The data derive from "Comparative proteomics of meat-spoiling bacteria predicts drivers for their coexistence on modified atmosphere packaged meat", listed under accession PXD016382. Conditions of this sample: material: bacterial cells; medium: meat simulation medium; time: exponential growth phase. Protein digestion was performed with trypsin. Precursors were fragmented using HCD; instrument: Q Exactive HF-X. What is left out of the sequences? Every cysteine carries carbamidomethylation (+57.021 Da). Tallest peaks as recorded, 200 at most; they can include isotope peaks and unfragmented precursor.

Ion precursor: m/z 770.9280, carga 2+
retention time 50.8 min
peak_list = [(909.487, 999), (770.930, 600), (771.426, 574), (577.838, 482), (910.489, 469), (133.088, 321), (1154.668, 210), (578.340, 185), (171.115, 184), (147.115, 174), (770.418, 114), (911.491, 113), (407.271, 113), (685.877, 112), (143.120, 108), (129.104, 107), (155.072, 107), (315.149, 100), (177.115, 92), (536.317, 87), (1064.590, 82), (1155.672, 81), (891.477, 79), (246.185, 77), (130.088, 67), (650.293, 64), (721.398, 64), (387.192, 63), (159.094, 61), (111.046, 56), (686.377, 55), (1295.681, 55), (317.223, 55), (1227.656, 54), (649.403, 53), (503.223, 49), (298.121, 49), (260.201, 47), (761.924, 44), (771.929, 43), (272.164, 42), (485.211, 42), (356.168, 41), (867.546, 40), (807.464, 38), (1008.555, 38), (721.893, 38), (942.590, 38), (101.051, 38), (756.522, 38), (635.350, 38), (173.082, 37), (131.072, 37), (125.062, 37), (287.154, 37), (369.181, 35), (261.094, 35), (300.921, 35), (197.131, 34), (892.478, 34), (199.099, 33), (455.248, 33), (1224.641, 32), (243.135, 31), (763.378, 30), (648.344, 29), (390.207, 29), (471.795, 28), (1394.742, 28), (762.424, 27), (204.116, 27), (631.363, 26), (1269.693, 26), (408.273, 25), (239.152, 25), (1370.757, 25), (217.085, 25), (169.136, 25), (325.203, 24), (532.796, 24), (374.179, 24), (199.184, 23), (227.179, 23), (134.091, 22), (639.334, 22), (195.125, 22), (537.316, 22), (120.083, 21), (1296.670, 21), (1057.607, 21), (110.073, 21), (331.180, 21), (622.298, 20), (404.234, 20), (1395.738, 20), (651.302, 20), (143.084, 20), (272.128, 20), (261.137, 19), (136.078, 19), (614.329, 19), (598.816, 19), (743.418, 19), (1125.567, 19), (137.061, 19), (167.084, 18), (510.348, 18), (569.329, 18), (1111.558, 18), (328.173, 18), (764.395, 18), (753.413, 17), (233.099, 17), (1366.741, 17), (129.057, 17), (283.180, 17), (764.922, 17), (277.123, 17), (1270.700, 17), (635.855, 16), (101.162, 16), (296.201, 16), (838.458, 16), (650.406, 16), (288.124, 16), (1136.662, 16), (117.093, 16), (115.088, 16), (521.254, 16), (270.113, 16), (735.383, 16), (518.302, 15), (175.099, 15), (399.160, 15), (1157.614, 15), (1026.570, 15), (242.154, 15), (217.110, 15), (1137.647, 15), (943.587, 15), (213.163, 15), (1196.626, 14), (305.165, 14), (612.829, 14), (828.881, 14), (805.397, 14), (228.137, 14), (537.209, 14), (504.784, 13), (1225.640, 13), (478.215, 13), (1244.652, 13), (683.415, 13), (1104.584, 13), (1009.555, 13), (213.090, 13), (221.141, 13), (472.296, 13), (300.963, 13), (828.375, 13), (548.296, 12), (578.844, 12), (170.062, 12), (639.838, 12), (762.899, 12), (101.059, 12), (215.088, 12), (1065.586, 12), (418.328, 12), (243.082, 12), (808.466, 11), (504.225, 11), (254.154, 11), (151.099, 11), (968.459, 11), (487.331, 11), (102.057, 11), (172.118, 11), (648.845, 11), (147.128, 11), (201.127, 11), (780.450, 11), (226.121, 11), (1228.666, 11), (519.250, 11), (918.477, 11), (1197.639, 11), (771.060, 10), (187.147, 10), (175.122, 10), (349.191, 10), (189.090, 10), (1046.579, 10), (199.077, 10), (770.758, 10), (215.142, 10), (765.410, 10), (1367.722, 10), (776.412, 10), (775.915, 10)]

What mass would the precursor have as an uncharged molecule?
Mass (neutral) 1539.841 Da, computed as (m/z − 1.00728) × 2.

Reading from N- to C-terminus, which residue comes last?
Lysine, K.

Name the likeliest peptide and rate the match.
VATDPDADRLGIAVK 99%

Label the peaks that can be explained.
m/z 129.104: y1-H2O+
m/z 130.088: y1-NH3+
m/z 143.120: a2+
m/z 147.115: y1+
m/z 171.115: b2+
m/z 172.118: b2+ isotope
m/z 242.154: int. GIA
m/z 246.185: y2+
m/z 254.154: b3-H2O+
m/z 270.113: int. ATD-H2O
m/z 272.164: b3+
m/z 288.124: int. ATD
m/z 317.223: y3+
m/z 369.181: b4-H2O+
m/z 387.192: b4+
m/z 399.160: int. DPDA
m/z 471.795: y9++
m/z 472.296: y9++ isotope
m/z 487.331: y5+
m/z 519.250: b10-NH3++
m/z 569.329: y11-NH3++
m/z 577.838: y11++
m/z 578.340: y11++ isotope
m/z 578.844: y11++ 2nd isotope
m/z 612.829: b12++
m/z 635.350: y12++
m/z 635.855: y12++ isotope
m/z 639.334: b13-H2O++
m/z 639.838: b13-H2O++ isotope
m/z 648.344: b13++
m/z 648.845: b13++ isotope
m/z 685.877: y13++
m/z 686.377: y13++ isotope
m/z 721.398: y14++
m/z 721.893: y14++ isotope
m/z 756.522: y7+
m/z 761.924: parent-H2O++
m/z 762.424: parent-H2O++ isotope
m/z 770.930: parent++
m/z 771.426: parent++ isotope
m/z 771.929: parent++ 2nd isotope
m/z 942.590: y9+
m/z 943.587: y9+ isotope
m/z 1057.607: y10+
m/z 1111.558: b11+
m/z 1136.662: y11-H2O+
m/z 1137.647: y11-NH3+
m/z 1154.668: y11+
m/z 1155.672: y11+ isotope
m/z 1224.641: b12+
m/z 1225.640: b12+ isotope
m/z 1269.693: y12+
m/z 1270.700: y12+ isotope
m/z 1295.681: b13+
m/z 1370.757: y13+
m/z 1394.742: b14+
m/z 1395.738: b14+ isotope

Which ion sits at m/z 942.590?
The signal at m/z 942.590 is annotated y9+: the last 9 residues (ADRLGIAVK), charge 1+.

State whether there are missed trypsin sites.
Missed cleavage count: 1; located after R9.